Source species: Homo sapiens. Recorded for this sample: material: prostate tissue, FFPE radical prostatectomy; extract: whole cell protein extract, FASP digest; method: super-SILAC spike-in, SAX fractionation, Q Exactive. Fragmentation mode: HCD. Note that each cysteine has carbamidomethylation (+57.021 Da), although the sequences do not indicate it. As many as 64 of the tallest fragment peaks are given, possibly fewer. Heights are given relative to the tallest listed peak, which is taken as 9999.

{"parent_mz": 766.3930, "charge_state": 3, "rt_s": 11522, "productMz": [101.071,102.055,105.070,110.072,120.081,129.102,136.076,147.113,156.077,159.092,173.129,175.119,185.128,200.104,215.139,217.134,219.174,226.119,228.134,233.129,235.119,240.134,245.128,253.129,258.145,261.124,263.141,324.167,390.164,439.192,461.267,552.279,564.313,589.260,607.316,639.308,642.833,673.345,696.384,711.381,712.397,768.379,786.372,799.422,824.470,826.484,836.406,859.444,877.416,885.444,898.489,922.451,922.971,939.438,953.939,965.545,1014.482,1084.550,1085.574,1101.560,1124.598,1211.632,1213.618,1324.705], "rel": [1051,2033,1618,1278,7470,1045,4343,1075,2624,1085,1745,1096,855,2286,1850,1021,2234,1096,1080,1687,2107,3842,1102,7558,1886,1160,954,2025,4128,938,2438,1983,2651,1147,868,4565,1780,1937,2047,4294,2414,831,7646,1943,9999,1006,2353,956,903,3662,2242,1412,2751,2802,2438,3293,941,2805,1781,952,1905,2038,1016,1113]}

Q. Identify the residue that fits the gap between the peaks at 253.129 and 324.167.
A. A residue mass of 71.037, that of alanine (A), matches the observed gap of 71.038.

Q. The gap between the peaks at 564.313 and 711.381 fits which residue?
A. The gap comes to 147.068. The residue that fits is phenylalanine (F), residue mass 147.068.

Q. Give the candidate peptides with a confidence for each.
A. EIHLAFLPYEAQVFSLDAPH
Probability correct: 98%
Other candidates: none close

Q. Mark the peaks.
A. 156.077: y1 +H, 253.129: y2 +P, 324.167: y3 +A, 439.192: y4 +D, 552.279: y5 +L, 639.308: y6 +S, 786.372: y7 +F, 885.444: y8 +V, 1084.550: y10 +AQ, 564.313: b5, 711.381: b6 +F, 824.470: b7 +L, 461.267: b8(2+) +P, 1213.618: b10 +YE, 607.316: b10(2+), 642.833: b11(2+) +A, 235.119: y2-H2O, 102.055: a1, 215.139: a2, 185.128: internal LA, 200.104: internal AQ, 228.134: internal QV, 233.129: internal PY-CO, 261.124: internal PY, 390.164: internal PYE, 589.260: internal PYEAQ, 101.071: Imm-Q, 110.072: Imm-H, 120.081: Imm-F, 136.076: Imm-Y

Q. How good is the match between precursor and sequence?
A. Computed m/z 766.3915, giving +1.9 ppm error.

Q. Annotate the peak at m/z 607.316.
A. The peak at m/z 607.316 is the ion b10(2+), which here means the first 10 residues (EIHLAFLPYE), charge 2+.